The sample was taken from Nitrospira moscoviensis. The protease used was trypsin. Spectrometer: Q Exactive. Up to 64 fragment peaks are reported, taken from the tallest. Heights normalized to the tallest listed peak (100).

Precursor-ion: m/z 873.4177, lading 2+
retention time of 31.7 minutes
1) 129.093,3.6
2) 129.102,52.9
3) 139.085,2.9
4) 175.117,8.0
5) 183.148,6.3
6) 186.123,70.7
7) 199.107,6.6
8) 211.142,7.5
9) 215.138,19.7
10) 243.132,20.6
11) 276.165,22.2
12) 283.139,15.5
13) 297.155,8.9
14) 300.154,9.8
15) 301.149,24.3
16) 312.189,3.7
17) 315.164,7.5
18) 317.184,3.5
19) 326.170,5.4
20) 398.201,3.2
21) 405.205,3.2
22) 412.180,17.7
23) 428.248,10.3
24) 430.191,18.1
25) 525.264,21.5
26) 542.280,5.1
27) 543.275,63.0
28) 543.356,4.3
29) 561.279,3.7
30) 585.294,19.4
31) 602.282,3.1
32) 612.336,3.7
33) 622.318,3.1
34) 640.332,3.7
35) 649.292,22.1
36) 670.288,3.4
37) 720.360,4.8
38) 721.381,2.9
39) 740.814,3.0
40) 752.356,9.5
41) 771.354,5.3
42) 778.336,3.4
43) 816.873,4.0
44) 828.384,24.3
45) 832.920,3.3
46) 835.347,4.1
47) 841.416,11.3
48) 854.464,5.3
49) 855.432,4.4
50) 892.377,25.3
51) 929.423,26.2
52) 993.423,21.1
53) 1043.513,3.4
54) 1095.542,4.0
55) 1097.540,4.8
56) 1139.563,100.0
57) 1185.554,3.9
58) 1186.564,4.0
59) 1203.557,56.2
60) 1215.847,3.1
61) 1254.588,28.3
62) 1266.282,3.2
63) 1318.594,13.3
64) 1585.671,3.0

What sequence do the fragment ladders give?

The precursor appears at m/z 873.4177 with charge 2+; its neutral mass is 1744.821 Da.

The y series is read from the C-terminus and starts from water plus a proton (19.018):
y1 175.117: +156.099 = R
y2 276.165: +101.048 = T
y3 405.205: +129.040 = E
y5 649.292: +244.087 = a gap (could be D + E, or M(+15.99) + P, in either order)
y6 778.336: +129.044 = E
y7 835.347: +57.011 = G
y8 892.377: +57.030 = G
y9 993.423: +101.046 = T
y11 1203.557: +210.134 = a gap (could be L/I + P, in either order)
y12 1318.594: +115.037 = D
From the last y ion to the whole peptide (MH+): 427.23 = an unread stretch

In the b series, reading runs from the N-terminus and begins at a proton (1.007):
b2 243.132: +242.125 = a gap (could be E + L/I, or K + N, in either order)
b3 300.154: +57.022 = G
b4 428.248: +128.094 = K
b5 543.275: +115.027 = D
b6 640.332: +97.057 = P
b8 854.464: +214.132 = a gap (could be L/I + T, in either order)
b 1097.540: +243.076 = a gap (could be D + Q, or E + N, in either order)

The complement of y 993.423 lies 113.08 from b 640.332: L/I

Combined: {242.125}GKDPLTGGE{244.087}ETR. These steps give only the mass of each gap. L stands for leucine or isoleucine, which have the same mass.

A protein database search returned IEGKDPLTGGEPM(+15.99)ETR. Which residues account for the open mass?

IE accounts for the 242.125 gap (calc. 242.127).
PM(+15.99) accounts for the 244.087 gap (calc. 244.088).
Calculated mass 1744.830 Da; observed 1744.821 Da.

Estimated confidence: 0.99
Ion assignments: 175.117 = y1; 183.148 = internal PL-CO; 186.123 = internal GK; 211.142 = internal PL; 215.138 = a2; 243.132 = b2; 276.165 = y2; 297.155 = internal EGK-H2O; 300.154 = b3; 301.149 = internal GKD; 312.189 = internal PLT; 315.164 = internal EGK; 326.170 = internal DPL; 398.201 = internal GKDP; 405.205 = y3; 428.248 = b4; 430.191 = internal EGKD; 525.264 = b5-H2O; 543.275 = b5; 585.294 = y5-CH4SO; 602.282 = y11++; 622.318 = b6-H2O; 640.332 = b6; 649.292 = y5; 720.360 = y14-CH4SO++; 752.356 = y14++; 771.354 = y7-CH4SO; 778.336 = y6; 816.873 = y15++; 828.384 = y8-CH4SO; 835.347 = y7; 841.416 = precursor-CH4SO++; 854.464 = b8; 892.377 = y8; 929.423 = y9-CH4SO; 993.423 = y9; 1097.540 = b11; 1139.563 = y11-CH4SO; 1185.554 = y11-H2O; 1186.564 = y11-H2O 13C; 1203.557 = y11; 1254.588 = y12-CH4SO; 1318.594 = y12